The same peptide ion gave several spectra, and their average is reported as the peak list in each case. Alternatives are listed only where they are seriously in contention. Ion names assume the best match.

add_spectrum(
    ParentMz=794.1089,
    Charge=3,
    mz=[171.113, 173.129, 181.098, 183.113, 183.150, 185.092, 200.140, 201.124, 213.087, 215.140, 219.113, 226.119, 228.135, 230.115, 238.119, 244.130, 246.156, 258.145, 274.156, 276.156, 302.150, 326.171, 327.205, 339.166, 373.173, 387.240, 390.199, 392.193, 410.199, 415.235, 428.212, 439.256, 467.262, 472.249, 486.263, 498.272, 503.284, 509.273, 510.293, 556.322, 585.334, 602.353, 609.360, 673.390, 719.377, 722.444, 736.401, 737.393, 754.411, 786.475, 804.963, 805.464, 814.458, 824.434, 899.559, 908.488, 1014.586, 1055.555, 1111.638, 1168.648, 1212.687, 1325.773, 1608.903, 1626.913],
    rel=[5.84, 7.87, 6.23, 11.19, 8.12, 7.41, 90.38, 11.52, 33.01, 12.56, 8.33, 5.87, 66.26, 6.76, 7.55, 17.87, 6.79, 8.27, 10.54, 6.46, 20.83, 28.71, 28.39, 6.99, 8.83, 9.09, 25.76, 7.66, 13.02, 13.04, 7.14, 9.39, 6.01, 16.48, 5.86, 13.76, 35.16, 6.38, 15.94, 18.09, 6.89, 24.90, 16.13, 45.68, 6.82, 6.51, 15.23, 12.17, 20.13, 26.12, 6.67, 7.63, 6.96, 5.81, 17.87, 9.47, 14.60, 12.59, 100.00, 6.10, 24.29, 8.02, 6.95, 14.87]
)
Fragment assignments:
m/z 276.16: y2
m/z 390.20: y3
m/z 503.28: y4
m/z 602.35: y5
m/z 673.39: y6
m/z 786.48: y7
m/z 899.56: y8
m/z 1014.59: y9
m/z 1111.64: y10
m/z 556.32: y10^2+
m/z 1212.69: y11
m/z 1325.77: y12
m/z 1626.91: y15
m/z 228.14: b2
m/z 327.21: b3
m/z 754.41: b8
m/z 908.49: b10
m/z 1055.56: b11
m/z 1168.65: b12
m/z 258.15: y2-H2O
m/z 373.17: y3-NH3
m/z 1608.90: y15-H2O
m/z 804.96: y15-H2O^2+
m/z 467.26: b5-H2O
m/z 736.40: b8-H2O
m/z 200.14: a2
m/z 171.11: internal-AV
m/z 173.13: internal-VT-CO
m/z 183.11: internal-VT-H2O
m/z 185.09: internal-PD-CO
m/z 201.12: internal-VT
m/z 213.09: internal-PD
m/z 215.14: internal-LT
m/z 226.12: internal-APG
m/z 302.15: internal-PGF
m/z 326.17: internal-PDL
m/z 415.24: internal-PGFL
m/z 439.26: internal-PDLL
m/z 510.29: internal-PDLLA
m/z 609.36: internal-PDLLAV
m/z 737.39: b8-H2O M+1
m/z 805.46: y15-H2O^2+ M+1
Putative peptide: NIVTGPTAPGFLTPDLLAVLNEK (near certain)
Formula: C109H178N26O33 | Cleavages seen: 15 of 22

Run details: Taxon: Escherichia coli. The data were collected using HCD fragmentation.